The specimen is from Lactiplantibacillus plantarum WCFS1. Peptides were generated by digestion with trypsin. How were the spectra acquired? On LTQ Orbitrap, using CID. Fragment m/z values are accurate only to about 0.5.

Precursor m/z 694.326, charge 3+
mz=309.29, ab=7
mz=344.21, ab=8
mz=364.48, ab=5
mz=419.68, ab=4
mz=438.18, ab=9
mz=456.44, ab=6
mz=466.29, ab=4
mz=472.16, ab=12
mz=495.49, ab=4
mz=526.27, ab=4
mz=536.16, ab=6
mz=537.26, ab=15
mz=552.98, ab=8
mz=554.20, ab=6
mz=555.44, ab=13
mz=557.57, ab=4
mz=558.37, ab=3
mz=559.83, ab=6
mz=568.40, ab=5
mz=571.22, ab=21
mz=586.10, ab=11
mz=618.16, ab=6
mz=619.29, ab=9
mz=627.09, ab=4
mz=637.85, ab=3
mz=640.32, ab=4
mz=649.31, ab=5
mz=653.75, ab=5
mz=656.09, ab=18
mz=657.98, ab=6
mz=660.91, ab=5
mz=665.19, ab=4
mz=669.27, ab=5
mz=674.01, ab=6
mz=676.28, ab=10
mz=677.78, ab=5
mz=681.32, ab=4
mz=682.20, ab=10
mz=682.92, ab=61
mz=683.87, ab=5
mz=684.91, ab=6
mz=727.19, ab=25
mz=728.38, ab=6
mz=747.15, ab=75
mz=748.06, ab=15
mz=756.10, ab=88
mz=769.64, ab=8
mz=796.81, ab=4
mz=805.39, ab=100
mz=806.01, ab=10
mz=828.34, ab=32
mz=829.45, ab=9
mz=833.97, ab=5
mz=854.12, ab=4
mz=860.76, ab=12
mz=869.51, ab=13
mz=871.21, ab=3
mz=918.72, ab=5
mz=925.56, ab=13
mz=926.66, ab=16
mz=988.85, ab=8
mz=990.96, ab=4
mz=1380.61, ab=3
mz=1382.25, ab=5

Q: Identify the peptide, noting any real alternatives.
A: {"DNNQVQPDQDVTPTSGTHK": 0.99}

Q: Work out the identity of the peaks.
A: 727.19 (y7), 828.34 (y8 +T), 586.10 (y11²⁺ +QDV), 756.10 (y14²⁺ +QPD), 805.39 (y15²⁺ +V), 537.26 (y15³⁺), 869.51 (y16²⁺ +Q), 926.66 (y17²⁺ +N), 656.09 (y18³⁺ +N), 344.21 (b3 +DNN), 472.16 (b4 +Q), 571.22 (b5 +V), 677.78 (b12²⁺), 682.92 (y13-H2O²⁺), 681.32 (b6-H2O), 682.20 (b6-NH3), 728.38 (y7 M+1), 829.45 (y8 M+1)

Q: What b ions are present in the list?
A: b3, b4, b5 and b12.

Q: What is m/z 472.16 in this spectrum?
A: Assignment for m/z 472.16: b4, i.e. the first 4 residues (DNNQ), charge 1+.